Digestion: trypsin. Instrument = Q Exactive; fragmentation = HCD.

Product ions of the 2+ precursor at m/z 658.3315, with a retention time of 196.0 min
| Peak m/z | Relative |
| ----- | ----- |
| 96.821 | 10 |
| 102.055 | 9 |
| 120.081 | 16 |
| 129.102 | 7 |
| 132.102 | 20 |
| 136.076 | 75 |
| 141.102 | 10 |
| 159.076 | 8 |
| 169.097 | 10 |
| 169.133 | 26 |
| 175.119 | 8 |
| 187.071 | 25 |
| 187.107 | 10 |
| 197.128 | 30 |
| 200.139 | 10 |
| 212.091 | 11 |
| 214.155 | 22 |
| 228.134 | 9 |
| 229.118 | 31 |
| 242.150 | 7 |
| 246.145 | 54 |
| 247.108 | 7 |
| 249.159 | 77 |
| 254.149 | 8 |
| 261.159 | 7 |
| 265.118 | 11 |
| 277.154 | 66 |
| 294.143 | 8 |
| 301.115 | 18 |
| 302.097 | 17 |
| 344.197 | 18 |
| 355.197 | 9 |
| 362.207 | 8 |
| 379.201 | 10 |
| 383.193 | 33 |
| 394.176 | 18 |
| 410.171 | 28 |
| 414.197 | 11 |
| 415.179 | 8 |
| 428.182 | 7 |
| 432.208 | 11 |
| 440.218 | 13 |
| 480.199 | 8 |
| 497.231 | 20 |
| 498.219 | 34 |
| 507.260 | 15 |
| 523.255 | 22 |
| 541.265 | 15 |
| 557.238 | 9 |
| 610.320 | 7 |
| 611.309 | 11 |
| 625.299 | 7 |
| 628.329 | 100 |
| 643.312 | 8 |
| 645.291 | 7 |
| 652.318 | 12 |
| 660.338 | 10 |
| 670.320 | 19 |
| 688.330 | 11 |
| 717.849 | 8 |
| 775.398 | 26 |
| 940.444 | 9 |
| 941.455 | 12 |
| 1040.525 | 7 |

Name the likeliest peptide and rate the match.
1) LYYTFPVGENL	99%

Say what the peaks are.
imm. E at 102.055, imm. F at 120.081, y1 at 132.102, imm. Y at 136.076, internal GE-CO at 159.076, internal PV-CO at 169.133, internal GE at 187.071, internal PV at 197.128, y2-H2O at 228.134, y2-NH3 at 229.118, y2 at 246.145, internal YT-H2O at 247.108, a2 at 249.159, internal PVG at 254.149, internal YT at 265.118, b2 at 277.154, internal GEN at 301.115, internal FPV at 344.197, internal PVGE at 383.193, internal YYT-H2O at 410.171, y4-H2O at 414.197, y4-NH3 at 415.179, internal YYT at 428.182, y4 at 432.208, b3 at 440.218, internal PVGEN at 497.231, b4-H2O at 523.255, b4 at 541.265, y6-H2O at 610.320, y6-NH3 at 611.309, y6 at 628.329, a5 at 660.338, b5-H2O at 670.320, b5 at 688.330, y7 at 775.398